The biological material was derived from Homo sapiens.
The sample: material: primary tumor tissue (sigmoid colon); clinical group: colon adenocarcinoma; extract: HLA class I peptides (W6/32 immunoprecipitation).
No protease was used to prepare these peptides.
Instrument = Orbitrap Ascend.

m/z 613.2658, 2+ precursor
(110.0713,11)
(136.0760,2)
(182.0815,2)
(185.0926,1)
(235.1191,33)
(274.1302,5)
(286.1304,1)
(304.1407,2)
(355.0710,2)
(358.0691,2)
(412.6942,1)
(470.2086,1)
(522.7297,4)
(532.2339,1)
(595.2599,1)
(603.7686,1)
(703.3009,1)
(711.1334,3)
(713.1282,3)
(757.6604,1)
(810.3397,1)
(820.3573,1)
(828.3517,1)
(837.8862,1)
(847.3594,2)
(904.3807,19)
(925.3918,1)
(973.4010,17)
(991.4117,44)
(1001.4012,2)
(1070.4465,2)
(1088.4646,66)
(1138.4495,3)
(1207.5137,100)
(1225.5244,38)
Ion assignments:
y1+	182.0815
y5+	703.3009
y7+	847.3594
y8+	904.3807
y9+	991.4117
y10+	1088.4646
b2+	235.1191
b10++	522.7297
y9-H2O+	973.4010
y10-H2O+	1070.4465
b3-H2O+	304.1407
b8-H2O++	412.6942
b9-H2O++	470.2086
p+	1225.5244
internal-PS	185.0926
H immonium	110.0713
Y immonium	136.0760
Best candidate: HPSGGSYRDSY (prob. 99%)
Modified residues: none; Formula: C52H72N16O19; Theoretical neutral mass: 1224.5160 Da; Intensity explained: 65%; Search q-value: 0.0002